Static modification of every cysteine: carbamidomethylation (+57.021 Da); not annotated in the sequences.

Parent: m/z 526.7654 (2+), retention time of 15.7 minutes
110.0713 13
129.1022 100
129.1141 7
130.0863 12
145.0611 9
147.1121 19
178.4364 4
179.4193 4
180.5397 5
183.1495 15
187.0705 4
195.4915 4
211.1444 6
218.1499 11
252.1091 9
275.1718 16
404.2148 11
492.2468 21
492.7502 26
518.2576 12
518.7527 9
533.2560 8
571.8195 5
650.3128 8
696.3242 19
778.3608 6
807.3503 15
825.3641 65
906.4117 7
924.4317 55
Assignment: KVEYEEGAK
P(correct): 0.99
Could also be: none
Modifications: none
Calculated monoisotopic mass: 1051.5186 Da
Mass error: -2.2 ppm
Backbone bonds with an ion: 8 of 8
From protein: Rab5 (RvY_07131-1, A0A1D1V3P7)
Protein's organism: Ramazzottius varieornatus
Observed mass: 1051.516 Da
Residues the ladder does not order: none
Annotation: 147.11: y1; 218.15: y2; 275.17: y3; 404.21: y4; 533.26: y5; 696.32: y6; 825.36: y7; 924.43: y8; 778.36: b6; 906.41: b8; 129.10: y1-H2O; 130.09: y1-NH3; 807.35: y7-H2O; 211.14: b2-NH3; 518.26: precursor-NH3(2+); 187.07: internal EG

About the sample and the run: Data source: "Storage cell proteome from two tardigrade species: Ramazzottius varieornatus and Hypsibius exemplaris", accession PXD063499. The study's record names Ramazzottius varieornatus and Hypsibius exemplaris. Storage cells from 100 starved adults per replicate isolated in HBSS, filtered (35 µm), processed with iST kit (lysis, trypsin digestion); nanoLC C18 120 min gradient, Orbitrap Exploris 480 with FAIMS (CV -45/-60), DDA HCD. Sample conditions: material: storage cells; treatment: starved 48 h. Enzyme: trypsin. For these measurements the instrument was Orbitrap Exploris 480 and fragmentation was done by HCD.